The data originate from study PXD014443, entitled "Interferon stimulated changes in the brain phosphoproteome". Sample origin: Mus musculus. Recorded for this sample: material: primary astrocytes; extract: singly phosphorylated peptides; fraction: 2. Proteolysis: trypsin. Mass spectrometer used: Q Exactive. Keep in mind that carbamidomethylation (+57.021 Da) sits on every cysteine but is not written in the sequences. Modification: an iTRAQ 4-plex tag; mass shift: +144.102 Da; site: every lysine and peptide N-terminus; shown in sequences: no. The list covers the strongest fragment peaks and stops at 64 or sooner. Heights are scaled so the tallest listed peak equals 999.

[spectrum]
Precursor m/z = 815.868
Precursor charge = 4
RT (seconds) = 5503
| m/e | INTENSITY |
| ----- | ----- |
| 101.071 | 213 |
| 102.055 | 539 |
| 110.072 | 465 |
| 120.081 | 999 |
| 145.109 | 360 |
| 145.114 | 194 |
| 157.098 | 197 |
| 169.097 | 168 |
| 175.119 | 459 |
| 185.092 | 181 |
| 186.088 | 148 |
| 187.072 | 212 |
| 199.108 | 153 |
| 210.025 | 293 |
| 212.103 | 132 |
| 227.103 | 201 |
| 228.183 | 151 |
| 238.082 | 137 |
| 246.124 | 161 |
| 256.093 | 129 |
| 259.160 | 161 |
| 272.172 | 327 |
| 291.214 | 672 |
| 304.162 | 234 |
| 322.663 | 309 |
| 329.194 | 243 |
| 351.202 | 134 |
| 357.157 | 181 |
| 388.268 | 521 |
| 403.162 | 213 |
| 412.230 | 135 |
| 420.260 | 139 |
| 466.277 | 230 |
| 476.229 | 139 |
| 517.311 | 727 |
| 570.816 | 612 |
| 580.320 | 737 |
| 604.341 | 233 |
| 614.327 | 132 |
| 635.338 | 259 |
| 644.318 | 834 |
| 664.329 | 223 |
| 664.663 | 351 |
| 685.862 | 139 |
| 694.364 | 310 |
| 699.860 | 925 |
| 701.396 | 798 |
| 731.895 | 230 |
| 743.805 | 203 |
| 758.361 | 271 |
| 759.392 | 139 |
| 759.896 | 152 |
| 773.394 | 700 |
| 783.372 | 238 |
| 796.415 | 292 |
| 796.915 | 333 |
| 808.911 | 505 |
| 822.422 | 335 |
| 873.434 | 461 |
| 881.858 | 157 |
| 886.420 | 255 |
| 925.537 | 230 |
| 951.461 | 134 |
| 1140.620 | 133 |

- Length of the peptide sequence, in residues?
  The peptide is 26 residues long.

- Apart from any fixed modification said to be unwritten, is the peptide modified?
  Yes, as follows: phosphorylation on S14 and oxidation on M23.

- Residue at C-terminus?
  Arginine (R).

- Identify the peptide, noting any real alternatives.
  RPKPEEDEEFAEFS(ph)GEEGANPAM(ox)GPR
Chance of being right: 0.99
Alternatives: none

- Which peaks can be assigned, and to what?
  immonium E (102.055); immonium F (120.081); intact tag (145.109); y1 (175.119); y2 (272.172); y6++ (322.663); y3 (329.194); y4-CH4SO (412.230); y4 (476.229); b7++ (570.816); y6-CH4SO (580.320); b8++ (635.338); y6 (644.318); y7-CH4SO (694.364); b9++ (699.860); y7 (758.361); b10++ (773.394); b11++ (808.911); y9-CH4SO (822.422); b12++ (873.434); y9 (886.420); y10-CH4SO (951.461); b7 (1140.620)

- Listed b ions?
  b7, b8, b9, b10, b11 and b12.

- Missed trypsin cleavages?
  No site was missed.

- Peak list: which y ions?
  y1, y2, y3, y4, y6, y7 and y9.

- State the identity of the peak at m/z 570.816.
  For m/z 570.816, the assignment is b7++: the first 7 residues (RPKPEED), charge 2+.